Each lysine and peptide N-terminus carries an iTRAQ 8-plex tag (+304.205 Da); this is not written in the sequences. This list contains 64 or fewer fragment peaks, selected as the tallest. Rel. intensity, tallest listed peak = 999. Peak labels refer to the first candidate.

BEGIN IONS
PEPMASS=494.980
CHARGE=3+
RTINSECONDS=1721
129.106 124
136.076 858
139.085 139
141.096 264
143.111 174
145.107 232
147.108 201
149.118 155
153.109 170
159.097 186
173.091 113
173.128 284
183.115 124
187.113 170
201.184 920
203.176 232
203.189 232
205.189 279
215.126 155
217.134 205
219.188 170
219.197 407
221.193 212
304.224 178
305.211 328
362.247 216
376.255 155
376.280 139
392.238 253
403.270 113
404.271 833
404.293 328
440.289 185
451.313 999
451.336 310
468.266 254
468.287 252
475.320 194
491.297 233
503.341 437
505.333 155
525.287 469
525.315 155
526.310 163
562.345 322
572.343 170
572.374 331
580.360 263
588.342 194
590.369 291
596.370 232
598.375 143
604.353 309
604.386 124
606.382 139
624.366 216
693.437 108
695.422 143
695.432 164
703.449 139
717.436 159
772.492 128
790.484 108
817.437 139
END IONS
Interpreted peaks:
451.313,y_1
580.360,y_2
693.437,y_3
404.271,b_1
503.341,b_2
590.369,b_3
703.449,b_4
790.484,b_5
562.345,y_2-18
572.374,b_3-18
772.492,b_5-18
376.280,a_1
305.211,tag ion
Leading candidate: VVSLSLEK
Est. probability: 99%
Mods: only the fixed ones
Formula: C53[13C]14H119N15[15N]2O19
Theoretical neutral mass: 1481.9279 Da
Intensity explained: 27%
Protein: Chromosome partition protein Smc (smc, A0A097QW45)
Protein positions: 1156-1163

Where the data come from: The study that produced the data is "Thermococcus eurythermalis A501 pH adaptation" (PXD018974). The specimen is from Thermococcus eurythermalis. Sample details: strain: A501; material: cells; medium: Thermococcales rich medium; time: mid-exponential phase; mixed conditions: pH 4, pH 7 (control), pH 9; genome: CP008887-CP008888. Digested with trypsin. The mass spectrometer used for acquisition was TripleTOF 5600.